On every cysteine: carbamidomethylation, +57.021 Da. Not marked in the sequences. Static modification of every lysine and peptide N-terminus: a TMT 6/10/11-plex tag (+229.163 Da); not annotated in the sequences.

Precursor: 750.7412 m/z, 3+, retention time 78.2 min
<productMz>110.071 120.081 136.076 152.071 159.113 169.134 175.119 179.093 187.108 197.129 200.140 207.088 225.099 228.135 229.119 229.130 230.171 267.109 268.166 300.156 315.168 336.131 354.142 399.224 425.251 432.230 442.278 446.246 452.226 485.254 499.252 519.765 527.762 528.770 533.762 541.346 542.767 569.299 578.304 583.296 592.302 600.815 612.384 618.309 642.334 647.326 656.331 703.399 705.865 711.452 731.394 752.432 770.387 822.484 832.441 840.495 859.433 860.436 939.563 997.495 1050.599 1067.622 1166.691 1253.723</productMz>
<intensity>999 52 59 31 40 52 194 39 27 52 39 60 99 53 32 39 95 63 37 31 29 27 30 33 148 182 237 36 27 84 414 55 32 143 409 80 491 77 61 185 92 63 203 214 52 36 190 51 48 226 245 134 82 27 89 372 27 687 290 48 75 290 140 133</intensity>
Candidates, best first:
1) SDWLEHSVQVEVAVPVAR (confidence 99%)
Elemental formula: C98[13C]4H161N26[15N]O30
Calculated mass: 2249.2007 Da
Error: +0.5 ppm
Bond coverage: 14 of 17
From protein: Coenzyme Q-binding protein COQ10 START domain-containing protein (Synpcc7942_1511, Q31N28)
Position in protein: 2-19
Protein's organism: Synechococcus elongatus
Residues whose order the peaks leave open: S1-D2, P15-A17
Explained peaks: [(175.12, "y1"), (442.28, "y4"), (541.35, "y5"), (612.38, "y6"), (711.45, "y7"), (840.50, "y8"), (939.56, "y9"), (1067.62, "y10"), (1166.69, "y11"), (1253.72, "y12"), (432.23, "b2"), (618.31, "b3"), (731.39, "b4"), (860.44, "b5"), (997.50, "b6"), (499.25, "b6 2+"), (542.77, "b7 2+"), (592.30, "b8 2+"), (656.33, "b9 2+"), (705.87, "b10 2+"), (770.39, "b11 2+"), (229.13, "y2-NH3"), (425.25, "y4-NH3"), (822.48, "y8-H2O"), (1050.60, "y10-NH3"), (533.76, "b7-H2O 2+"), (583.30, "b8-H2O 2+"), (647.33, "b9-H2O 2+"), (703.40, "a4"), (832.44, "a5"), (159.11, "int. SV-CO"), (169.13, "int. VP-CO"), (187.11, "int. SV"), (197.13, "int. VP"), (200.14, "int. VQ-CO"), (207.09, "int. HS-H2O"), (225.10, "int. HS"), (228.14, "int. VQ"), (229.12, "int. VE"), (267.11, "int. EH"), (268.17, "int. AVP"), (300.16, "int. EVA"), (315.17, "int. SVQ"), (336.13, "int. EHS-H2O"), (354.14, "int. EHS"), (399.22, "int. VEVA"), (452.23, "int. HSVQ"), (110.07, "immonium H"), (230.17, "tag ion")]

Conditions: Species: Synechococcus elongatus PCC 7942 = FACHB-805. Proteolytic enzyme: trypsin. Instrument: Orbitrap Fusion Lumos; fragmentation: HCD.